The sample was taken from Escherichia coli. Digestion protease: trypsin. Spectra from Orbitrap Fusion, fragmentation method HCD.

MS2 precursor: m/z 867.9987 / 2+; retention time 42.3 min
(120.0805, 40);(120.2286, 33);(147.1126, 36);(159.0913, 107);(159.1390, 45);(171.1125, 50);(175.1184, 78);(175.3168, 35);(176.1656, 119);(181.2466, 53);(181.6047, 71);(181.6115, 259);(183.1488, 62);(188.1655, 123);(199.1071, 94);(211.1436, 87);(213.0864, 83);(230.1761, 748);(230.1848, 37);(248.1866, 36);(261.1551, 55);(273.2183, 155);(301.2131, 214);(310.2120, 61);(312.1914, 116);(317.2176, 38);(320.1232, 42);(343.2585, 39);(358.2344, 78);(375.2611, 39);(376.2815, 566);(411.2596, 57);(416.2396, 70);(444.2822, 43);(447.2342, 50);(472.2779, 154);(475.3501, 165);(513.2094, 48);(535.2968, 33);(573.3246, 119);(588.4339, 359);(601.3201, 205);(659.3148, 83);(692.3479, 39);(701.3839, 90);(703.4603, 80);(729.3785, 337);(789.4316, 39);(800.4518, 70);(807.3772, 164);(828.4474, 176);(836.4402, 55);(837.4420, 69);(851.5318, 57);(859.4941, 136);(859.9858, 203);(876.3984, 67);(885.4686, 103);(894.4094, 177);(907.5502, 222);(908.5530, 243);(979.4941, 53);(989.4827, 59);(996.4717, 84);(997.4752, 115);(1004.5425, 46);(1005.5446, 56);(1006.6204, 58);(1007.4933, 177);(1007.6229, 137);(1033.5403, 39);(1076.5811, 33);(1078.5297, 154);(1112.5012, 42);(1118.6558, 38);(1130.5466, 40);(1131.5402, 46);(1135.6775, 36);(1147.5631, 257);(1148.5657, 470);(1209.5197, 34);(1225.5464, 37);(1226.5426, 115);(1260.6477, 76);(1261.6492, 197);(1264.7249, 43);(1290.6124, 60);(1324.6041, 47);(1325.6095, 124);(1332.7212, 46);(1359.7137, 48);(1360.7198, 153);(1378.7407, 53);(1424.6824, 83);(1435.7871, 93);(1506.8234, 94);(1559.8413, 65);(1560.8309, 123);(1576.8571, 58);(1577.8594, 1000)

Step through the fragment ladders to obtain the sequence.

The precursor is at m/z 867.9987, its charge is 2+, and its neutral mass is 1733.983 Da.

The y-ion series, read from the C-terminus, with a start of 19.018 (water plus a proton):
y1 376.2815: +357.2637 = K(+229.16)
y2 475.3501: +99.0686 = V
y3 588.4339: +113.0838 = L/I
y4 703.4603: +115.0264 = D
y6 907.5502: +204.0899 = possibly F + G
y7 1006.6204: +99.0702 = V
MH+ - last y ion: 728.37 = a stretch of undetermined residues

b series, read from the N-terminus, starting from a proton (1.007):
b1 301.2131: +300.2058 = A with the terminal +229.16
b2 358.2344: +57.0213 = G
b3 472.2779: +114.0435 = N
b4 601.3201: +129.0422 = E
b5 729.3785: +128.0584 = Q
b6 828.4474: +99.0689 = V
b7 885.4686: +57.0212 = G
b9 1147.5631: +262.0945 = possibly D + F, or M + M
b10 1260.6477: +113.0846 = L/I
b11 1359.7137: +99.0660 = V
Last b ion to whole peptide (MH+, less water): 357.27 = K(+229.16)

Across the two ladders, b 885.4686 to the complement of y 703.4603: 147.07 = F

Peptide matched to the spectrum: [TMT6plex]-AGNEQVGFDLVK[TMT6plex], computed mass 1733.972 Da. Telling L from I takes more than these masses.

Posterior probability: 0.99
Annotated peaks: 120.0805 -> Imm-F | 273.2183 -> a1 | 301.2131 -> b1 | 358.2344 -> b2 | 376.2815 -> y1 | 444.2822 -> a3 | 472.2779 -> b3 | 475.3501 -> y2 | 573.3246 -> a4 | 588.4339 -> y3 | 601.3201 -> b4 | 701.3839 -> a5 | 703.4603 -> y4 | 729.3785 -> b5 | 800.4518 -> a6 | 828.4474 -> b6 | 859.4941 -> p-NH3²⁺ | 885.4686 -> b7 | 907.5502 -> y6 | 908.5530 -> y6+i | 1006.6204 -> y7 | 1130.5466 -> b9-NH3 | 1131.5402 -> b9-NH3+i | 1147.5631 -> b9 | 1260.6477 -> b10 | 1359.7137 -> b11 | 1360.7198 -> y10-NH3